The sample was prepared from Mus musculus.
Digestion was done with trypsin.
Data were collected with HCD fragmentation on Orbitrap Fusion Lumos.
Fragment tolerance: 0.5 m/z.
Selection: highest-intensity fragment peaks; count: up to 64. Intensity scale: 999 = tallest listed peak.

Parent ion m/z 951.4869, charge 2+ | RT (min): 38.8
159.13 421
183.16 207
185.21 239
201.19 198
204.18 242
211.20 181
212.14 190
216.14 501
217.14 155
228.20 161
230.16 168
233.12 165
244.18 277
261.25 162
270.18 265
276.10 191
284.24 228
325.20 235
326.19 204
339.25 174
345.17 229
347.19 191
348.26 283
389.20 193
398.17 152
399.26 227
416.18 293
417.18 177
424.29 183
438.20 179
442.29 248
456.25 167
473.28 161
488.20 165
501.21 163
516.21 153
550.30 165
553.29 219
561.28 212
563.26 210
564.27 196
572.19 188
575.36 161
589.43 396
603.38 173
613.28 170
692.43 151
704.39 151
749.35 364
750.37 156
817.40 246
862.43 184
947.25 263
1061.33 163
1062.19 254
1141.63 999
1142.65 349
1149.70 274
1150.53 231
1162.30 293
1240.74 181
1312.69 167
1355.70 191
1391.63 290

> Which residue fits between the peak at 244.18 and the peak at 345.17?
The observed gap, 100.99, agrees with the residue mass of threonine (T), 101.05.

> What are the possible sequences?
TNMSLDVPLQVDFPTPK (prob. 99%)

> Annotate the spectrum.
y10 1141.63 | b2 216.14 | y5 589.43 | y10 M+1 1142.65 | b4-H2O 416.18 | y2 244.18 | y4 442.29 | y3 345.17 | b3 347.19 | y12 1355.70 | y4-H2O 424.29 | y11 1240.74 | y6 704.39

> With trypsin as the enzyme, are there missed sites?
No site was missed.

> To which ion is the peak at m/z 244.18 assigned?
m/z 244.18 represents y2, namely the last 2 residues (PK), charge 1+.